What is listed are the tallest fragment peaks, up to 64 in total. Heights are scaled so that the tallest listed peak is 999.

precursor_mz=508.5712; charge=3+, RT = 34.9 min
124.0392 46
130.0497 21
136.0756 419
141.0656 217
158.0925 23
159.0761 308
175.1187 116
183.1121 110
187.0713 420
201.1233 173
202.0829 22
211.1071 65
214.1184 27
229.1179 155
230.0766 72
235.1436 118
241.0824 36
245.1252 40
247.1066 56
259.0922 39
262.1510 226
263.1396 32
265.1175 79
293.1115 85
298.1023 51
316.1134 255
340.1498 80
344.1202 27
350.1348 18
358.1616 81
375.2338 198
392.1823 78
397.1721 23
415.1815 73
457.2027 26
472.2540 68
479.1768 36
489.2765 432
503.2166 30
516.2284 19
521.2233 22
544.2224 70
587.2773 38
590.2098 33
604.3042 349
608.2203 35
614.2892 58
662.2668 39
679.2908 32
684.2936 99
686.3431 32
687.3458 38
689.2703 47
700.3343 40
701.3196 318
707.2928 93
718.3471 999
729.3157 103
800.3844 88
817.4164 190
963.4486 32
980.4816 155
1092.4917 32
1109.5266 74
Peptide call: GEEVEYVNDNLSR (confidence 99%)
Elemental formula: C63H98N18O26
Monoisotopic mass: 1522.6900 Da
Mass error: +1.2 ppm
Cleavages seen: 11 of 12
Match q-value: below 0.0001
Source protein: Methionine aminopeptidase 2 (SMACR_05580, A0A8S8ZGL3)
Protein's organism: Sordaria macrospora
Neutral mass: 1522.692 Da
Order not shown by the fragments: G1-E2
Peak annotations: 136.0756 is immonium Y, 158.0925 is y(1)-NH3, 159.0761 is a(2), 175.1187 is y(1), 183.1121 is int LS-H2O, 187.0713 is b(2), 201.1233 is int LS, 202.0829 is int ND-CO, 211.1071 is int EV-H2O, 214.1184 is int VN, 229.1179 is int EV, 230.0766 is int ND, 235.1436 is int YV-CO, 241.0824 is int EE-H2O, 245.1252 is y(2)-NH3, 259.0922 is int EE, 262.1510 is y(2), 263.1396 is int YV, 265.1175 is int EY-CO, 293.1115 is int EY, 298.1023 is b(3)-H2O, 316.1134 is b(3), 340.1498 is int EEV-H2O, 344.1202 is int NDN, 358.1616 is int EEV, 375.2338 is y(3), 392.1823 is int VEY, 397.1721 is b(4)-H2O, 415.1815 is b(4), 457.2027 is int NDNL, 472.2540 is y(4)-NH3, 489.2765 is y(4), 516.2284 is a(5), 521.2233 is int EVEY, 544.2224 is b(5), 587.2773 is y(5)-NH3, 604.3042 is y(5), 679.2908 is a(6), 689.2703 is b(6)-H2O, 700.3343 is y(6)-H2O, 701.3196 is y(6)-NH3, 707.2928 is b(6), 718.3471 is y(6), 800.3844 is y(7)-NH3, 817.4164 is y(7), 963.4486 is y(8)-NH3, 980.4816 is y(8), 1092.4917 is y(9)-NH3, 1109.5266 is y(9)

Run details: Source species: Sordaria macrospora. Recorded for this sample: strain: R19027 (wild type); genotype: wild type; genome: PRJNA391581; material: mycelium; time: 7 days; medium: BMM liquid medium; method: trypsin digestion, pH 8. The sample was digested using trypsin.